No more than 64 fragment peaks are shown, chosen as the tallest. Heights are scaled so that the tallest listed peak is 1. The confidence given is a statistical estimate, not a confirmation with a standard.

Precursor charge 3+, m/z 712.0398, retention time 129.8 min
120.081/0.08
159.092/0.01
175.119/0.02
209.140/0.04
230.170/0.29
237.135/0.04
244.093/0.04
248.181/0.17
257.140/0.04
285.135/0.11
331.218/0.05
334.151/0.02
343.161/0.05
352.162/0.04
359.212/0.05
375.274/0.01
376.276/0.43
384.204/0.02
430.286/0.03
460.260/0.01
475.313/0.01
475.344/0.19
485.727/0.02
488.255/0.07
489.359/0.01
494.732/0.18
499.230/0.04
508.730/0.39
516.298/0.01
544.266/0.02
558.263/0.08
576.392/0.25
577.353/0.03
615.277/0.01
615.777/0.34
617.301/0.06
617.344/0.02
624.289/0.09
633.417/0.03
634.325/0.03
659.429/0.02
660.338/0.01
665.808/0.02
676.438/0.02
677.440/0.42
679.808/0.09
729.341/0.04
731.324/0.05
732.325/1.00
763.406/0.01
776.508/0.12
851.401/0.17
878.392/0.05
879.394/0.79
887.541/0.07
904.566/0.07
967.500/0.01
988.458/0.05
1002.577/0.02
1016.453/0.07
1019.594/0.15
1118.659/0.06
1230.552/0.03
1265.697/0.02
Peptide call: (tmt)-EEEDFHVDQVTTVK(tmt)
P(correct): 99%
PTMs: a TMT 6/10/11-plex tag on the N-terminus and a TMT 6/10/11-plex tag on K14; Molecular formula: C88[13C]8H150N20[15N]2O32; Error: -0.9 ppm; Matched intensity: 86%; Organism: Homo sapiens; Cleavage: one end was not made by the enzyme; Stretches of unproven order: none
Fragment ions: 376.28: y1+, 475.34: y2+, 576.39: y3+, 677.44: y4+, 776.51: y5+, 904.57: y6+, 1019.59: y7+, 1118.66: y8+, 359.21: b1+, 488.26: b2+, 617.30: b3+, 732.33: b4+, 879.39: b5+, 1016.45: b6+, 508.73: b6++, 558.26: b7++, 1230.55: b8+, 615.78: b8++, 679.81: b9++, 729.34: b10++, 659.43: y4-H2O+, 887.54: y6-NH3+, 331.22: a1+, 460.26: a2+, 851.40: a5+, 988.46: a6+, 209.14: HV-CO internal, 237.14: HV internal, 244.09: DQ internal, 257.14: FH-CO internal, 285.14: FH internal, 343.16: VDQ internal, 352.16: HVD internal, 384.20: FHV internal, 499.23: DFHV internal, 120.08: imm F, 230.17: intact tag

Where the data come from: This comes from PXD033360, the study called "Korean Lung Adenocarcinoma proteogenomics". Source organism: Homo sapiens. Conditions of this sample: material: lung tissue; clinical group: never-smoker lung adenocarcinoma without EGFR or ALK alteration; extract: tryptic peptides, high-pH reversed-phase fraction, global proteome; fraction: 10. The peptides come from proteins digested with trypsin. Instrument = Q Exactive; fragmentation = HCD.